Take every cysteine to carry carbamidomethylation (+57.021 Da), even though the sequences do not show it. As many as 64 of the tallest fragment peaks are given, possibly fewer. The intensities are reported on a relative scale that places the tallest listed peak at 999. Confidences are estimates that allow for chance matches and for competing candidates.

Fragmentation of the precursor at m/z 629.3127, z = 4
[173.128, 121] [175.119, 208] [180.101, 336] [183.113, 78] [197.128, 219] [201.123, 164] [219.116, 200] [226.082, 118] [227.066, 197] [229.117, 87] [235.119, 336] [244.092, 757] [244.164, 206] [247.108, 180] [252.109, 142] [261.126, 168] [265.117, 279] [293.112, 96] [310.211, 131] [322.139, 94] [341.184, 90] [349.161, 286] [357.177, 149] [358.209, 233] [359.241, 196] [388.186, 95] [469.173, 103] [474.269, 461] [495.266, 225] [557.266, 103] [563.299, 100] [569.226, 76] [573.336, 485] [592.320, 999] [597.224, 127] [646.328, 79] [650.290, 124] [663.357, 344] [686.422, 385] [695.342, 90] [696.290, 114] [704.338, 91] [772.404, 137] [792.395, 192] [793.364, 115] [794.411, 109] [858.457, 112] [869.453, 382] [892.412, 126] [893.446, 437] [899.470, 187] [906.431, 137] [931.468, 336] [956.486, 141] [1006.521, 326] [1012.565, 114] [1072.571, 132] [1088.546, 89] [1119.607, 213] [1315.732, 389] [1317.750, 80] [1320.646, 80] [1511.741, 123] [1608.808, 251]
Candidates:
* DQLM[Oxidation]VNSEEHPVLLTEAPHNPK | 0.99
Mods: oxidation on M4
Molecular formula: C108H172N30O37S
Error: -0.1 ppm
Explained intensity: 50%
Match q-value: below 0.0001
Species: Schistosoma mansoni
Order not fixed by the main ion series: D1-Q2, M4-V5, S7-H10, P11-V12, P21-K22
Peaks accounted for: 197.128 = internal PV | 226.082 = b2-H2O | 227.066 = b2-NH3 | 235.119 = internal HP | 244.092 = b2 | 244.164 = y2 | 252.109 = internal HN | 261.126 = internal LM[Oxidation] | 310.211 = internal PVL | 341.184 = y3-NH3 | 349.161 = internal PHN | 357.177 = b3 | 358.209 = y3 | 388.186 = y7-NH3^2 | 495.266 = y4 | 592.320 = y5 | 646.328 = y6-NH3 | 663.357 = y6 | 792.395 = y7 | 893.446 = y8 | 899.470 = y16^2 | 956.486 = y17^2 | 1006.521 = y9 | 1119.607 = y10 | 1315.732 = y12

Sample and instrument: The sample was sourced from Schistosoma mansoni. Digestion: trypsin.